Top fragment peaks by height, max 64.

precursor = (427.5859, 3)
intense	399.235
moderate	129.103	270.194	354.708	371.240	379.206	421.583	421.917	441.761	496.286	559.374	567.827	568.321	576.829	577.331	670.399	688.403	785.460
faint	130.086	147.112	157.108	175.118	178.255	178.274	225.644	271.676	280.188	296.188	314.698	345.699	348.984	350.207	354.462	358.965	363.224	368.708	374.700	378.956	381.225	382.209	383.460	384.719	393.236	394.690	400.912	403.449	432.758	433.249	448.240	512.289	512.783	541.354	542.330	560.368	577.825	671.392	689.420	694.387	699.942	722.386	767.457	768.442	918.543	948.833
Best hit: RLEPPEQRKK, probability 0.99
Modifications: none | Calculated mass: 1279.7361 Da | Error: -0.2 ppm | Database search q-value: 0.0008 | Measured neutral mass: 1279.736 Da | Order not fixed by the main ion series: R1-L2, Q7-K9
Peak assignments: 129.103 [y1-H2O], 130.086 [y1-NH3], 147.112 [y1], 270.194 [b2], 271.676 [y4-NH3++], 280.188 [y4++], 371.240 [a3], 381.225 [b3-H2O], 382.209 [b3-NH3], 384.719 [y6-NH3++], 393.236 [y6++], 399.235 [b3], 421.583 [prec-H2O+++], 421.917 [prec-NH3+++], 432.758 [y7-H2O++], 433.249 [y7-NH3++], 441.761 [y7++], 496.286 [b4], 541.354 [y4-H2O], 559.374 [y4], 567.827 [b9++], 670.399 [y5-H2O], 671.392 [y5-NH3], 688.403 [y5], 694.387 [a6], 722.386 [b6], 767.457 [y6-H2O], 768.442 [y6-NH3], 785.460 [y6]

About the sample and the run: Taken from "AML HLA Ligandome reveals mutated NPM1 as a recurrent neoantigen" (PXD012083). This sample is of Homo sapiens origin. Conditions of this sample: clinical group: acute myeloid leukemia; extract: HLA-bound peptides (immunoprecipitation). Peptides analyzed as is, no protease digest. The fragments were produced by HCD.